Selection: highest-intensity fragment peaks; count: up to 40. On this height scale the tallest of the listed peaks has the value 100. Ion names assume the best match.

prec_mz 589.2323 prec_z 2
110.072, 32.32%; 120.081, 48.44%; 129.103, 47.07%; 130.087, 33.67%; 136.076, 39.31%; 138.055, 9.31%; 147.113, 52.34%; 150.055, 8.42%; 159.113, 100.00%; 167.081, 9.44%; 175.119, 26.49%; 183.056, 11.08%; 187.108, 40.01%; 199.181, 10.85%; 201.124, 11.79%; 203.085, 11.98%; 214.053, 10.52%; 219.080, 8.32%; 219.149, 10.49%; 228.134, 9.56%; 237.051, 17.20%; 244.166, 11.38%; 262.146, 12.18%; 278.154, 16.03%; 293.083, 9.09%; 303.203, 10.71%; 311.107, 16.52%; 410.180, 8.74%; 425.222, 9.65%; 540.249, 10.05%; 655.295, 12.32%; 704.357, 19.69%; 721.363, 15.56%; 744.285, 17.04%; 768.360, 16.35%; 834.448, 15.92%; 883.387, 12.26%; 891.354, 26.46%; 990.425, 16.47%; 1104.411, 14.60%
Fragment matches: {"147.11": "y1+", "278.15": "y2+", "425.22": "y3+", "540.25": "y4+", "768.36": "y6+", "883.39": "y7+", "129.10": "y1-H2O+", "130.09": "y1-NH3+", "120.08": "F immonium"}
Best match: M[Oxidation]M[Oxidation]DIDDFMK, 99%
Calculated mass: 1176.4501 Da | Precursor mass error: -0.1 ppm | Share of listed intensity explained: 30% | Bonds covered: 6 of 8 | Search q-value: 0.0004 | Precursor neutral mass: 1176.450 Da | Residues the ladder does not order: I4-D5

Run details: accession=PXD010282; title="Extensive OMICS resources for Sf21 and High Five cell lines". Species listed for the study: Spodoptera frugiperda and Trichoplusia ni. Digestion protease: trypsin. The peak lists were processed by MaxQuant, which moves fragments of known charge to their 1+ m/z.